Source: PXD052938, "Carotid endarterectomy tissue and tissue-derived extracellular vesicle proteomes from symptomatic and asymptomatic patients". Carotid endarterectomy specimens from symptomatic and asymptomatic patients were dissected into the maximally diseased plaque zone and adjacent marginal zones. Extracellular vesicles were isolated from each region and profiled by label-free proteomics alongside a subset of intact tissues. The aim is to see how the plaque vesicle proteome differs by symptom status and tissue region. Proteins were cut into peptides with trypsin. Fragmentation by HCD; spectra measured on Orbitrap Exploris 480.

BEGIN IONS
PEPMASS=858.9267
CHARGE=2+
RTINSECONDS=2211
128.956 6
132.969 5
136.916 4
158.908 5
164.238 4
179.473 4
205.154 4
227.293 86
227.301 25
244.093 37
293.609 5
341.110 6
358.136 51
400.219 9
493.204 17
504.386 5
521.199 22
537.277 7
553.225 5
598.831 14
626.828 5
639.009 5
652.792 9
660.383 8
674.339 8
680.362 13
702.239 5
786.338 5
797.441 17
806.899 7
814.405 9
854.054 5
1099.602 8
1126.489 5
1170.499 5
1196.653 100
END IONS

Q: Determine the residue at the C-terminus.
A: Alanine [A].

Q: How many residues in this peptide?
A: 16 amino acid residues.

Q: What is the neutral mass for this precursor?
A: 1715.839 Da [(m/z − 1.00728) × 2].

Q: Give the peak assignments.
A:
400.219  y4
537.277  y5 +H
674.339  y6 +H
1099.602  y11
1196.653  y12 +P
598.831  y12(2+)
680.362  y13(2+) +Y
244.093  b2 +DQ
358.136  b3 +N
521.199  b4 +Y
814.405  b15(2+)
341.110  b3-17
493.204  a4

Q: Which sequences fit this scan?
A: DQNYPGAIAIHHPNVA
Probability correct: 99%